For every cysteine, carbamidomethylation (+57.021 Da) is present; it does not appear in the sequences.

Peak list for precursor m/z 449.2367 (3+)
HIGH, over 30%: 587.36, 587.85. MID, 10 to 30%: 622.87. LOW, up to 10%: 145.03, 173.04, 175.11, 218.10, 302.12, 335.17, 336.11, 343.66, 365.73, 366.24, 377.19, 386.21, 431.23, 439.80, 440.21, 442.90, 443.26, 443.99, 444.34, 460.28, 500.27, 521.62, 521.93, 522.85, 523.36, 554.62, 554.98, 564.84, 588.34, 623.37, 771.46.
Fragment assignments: 218.10 is y2, 522.85 is y9^2, 622.87 is y11^2, 173.04 is b2, 431.23 is b4, 771.46 is b7, 443.99 is b8^2, 564.84 is b10^2, 145.03 is a2, 587.36 is b5 or y10^2
Peptide call: TAEERLADLEAK
Assignment confidence: 0.99
PTMs: none
Chemical formula: C56H96N16O22
Monoisotopic mass: 1344.6885 Da
Precursor mass error: -0.2 ppm
Intensity explained: 55%
Bonds covered: 7 of 11

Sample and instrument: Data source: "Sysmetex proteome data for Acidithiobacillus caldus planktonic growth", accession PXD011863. The sample is from Acidithiobacillus caldus. Conditions of this sample: material: planktonic cells. Digested with trypsin. The instrument was LTQ Orbitrap Elite. MS2 resolution: low (0.5 m/z tolerance).